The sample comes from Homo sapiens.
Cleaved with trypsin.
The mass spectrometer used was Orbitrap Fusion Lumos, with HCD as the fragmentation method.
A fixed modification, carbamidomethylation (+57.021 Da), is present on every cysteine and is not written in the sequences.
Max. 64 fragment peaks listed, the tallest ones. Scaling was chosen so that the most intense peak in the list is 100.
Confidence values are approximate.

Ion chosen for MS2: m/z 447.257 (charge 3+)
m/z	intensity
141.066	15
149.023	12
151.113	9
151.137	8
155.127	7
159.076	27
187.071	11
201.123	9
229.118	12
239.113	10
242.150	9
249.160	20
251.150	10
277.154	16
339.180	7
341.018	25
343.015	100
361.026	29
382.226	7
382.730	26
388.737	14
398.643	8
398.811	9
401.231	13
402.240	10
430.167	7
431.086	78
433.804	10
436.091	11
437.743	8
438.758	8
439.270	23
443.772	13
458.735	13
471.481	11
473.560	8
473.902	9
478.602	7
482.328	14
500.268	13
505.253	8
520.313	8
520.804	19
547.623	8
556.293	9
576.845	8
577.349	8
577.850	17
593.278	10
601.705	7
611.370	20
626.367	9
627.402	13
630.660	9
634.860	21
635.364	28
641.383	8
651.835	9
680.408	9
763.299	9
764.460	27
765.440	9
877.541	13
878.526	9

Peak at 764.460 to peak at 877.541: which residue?
The spacing comes out at 113.081. That corresponds to leucine or isoleucine (L/I), residue mass 113.084.

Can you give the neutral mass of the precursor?
Neutral mass = 3 × (m/z − 1.00728) = 1338.749 Da.

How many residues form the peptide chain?
The peptide is 11 residues long.

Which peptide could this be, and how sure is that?
  ADLYIHVTYIK(+4)	0.99

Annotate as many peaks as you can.
151.137  y1
159.076  a2
187.071  b2
382.730  y6^2
439.270  y7^2
520.804  y8^2
577.349  y9^2
627.402  y5
634.860  y10^2
635.364  y10^2 isotope
764.460  y6
877.541  y7

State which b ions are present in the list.
b2.